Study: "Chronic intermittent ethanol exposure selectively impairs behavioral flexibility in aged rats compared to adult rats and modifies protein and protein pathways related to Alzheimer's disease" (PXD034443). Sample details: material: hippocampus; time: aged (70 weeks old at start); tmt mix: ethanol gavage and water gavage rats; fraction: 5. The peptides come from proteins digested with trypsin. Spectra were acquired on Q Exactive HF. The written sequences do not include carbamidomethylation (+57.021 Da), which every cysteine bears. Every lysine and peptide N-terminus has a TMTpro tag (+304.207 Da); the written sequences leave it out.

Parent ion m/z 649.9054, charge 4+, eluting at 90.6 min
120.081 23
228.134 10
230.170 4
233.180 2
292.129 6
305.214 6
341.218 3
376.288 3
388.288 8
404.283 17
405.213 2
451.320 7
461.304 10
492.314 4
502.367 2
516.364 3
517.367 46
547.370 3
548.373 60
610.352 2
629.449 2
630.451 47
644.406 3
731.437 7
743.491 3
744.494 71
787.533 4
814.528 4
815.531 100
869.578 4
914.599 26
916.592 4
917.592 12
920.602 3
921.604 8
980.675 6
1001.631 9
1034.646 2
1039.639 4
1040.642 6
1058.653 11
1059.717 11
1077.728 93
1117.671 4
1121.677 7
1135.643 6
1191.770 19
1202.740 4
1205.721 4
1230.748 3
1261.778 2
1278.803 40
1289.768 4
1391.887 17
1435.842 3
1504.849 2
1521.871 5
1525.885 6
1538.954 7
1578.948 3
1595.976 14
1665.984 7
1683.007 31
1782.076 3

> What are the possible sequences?
VILNAVSGFLSNPKPK (prob. 99%)

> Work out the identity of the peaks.
451.320,y1 +K
548.373,y2 +P
980.675,y3 +K
1077.728,y4 +P
1191.770,y5 +N
1278.803,y6 +S
1391.887,y7 +L
1538.954,y8 +F
1595.976,y9 +G
1683.007,y10 +S
1782.076,y11 +V
404.283,b1 +V
517.367,b2 +I
630.451,b3 +L
744.494,b4 +N
815.531,b5 +A
914.599,b6 +V
1001.631,b7 +S
1058.653,b8 +G
1205.721,b9 +F
1059.717,y4-H2O
1261.778,y6-NH3
1578.948,y9-NH3
1665.984,y10-NH3
376.288,a1
787.533,a5
228.134,int LN
292.129,int SGF
341.218,int ILN
405.213,int SGFL
644.406,int NPK
731.437,int SNPK
120.081,imm F
305.214,tag ion

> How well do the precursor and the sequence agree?
m/z calculated: 649.9056. Resulting error: -0.3 ppm.

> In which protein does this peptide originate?
Torsin-1A (Tor1a, Q68G38), residues 79 to 94.